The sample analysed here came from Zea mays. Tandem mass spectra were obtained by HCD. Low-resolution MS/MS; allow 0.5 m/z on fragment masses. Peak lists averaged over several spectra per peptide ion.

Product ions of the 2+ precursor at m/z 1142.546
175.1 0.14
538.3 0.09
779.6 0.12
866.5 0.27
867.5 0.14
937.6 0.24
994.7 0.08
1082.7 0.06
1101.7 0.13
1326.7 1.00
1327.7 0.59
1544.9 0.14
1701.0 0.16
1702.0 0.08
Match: VVGTYGYM(ox)APEYASEGIFSVK 90%
Modified residues: oxidation on M8
Chemical formula: C105H154N22O33S
Calculated mass: 2283.0769 Da
Order not shown by the fragments: V1-Y7, M8-A9, P10-Y12, E15-K21
Fragment assignments:
779.6,y7
866.5,y8
867.5,y8 iso1
937.6,y9
1082.7,y10-18
1326.7,y12
1327.7,y12 iso1
1544.9,y14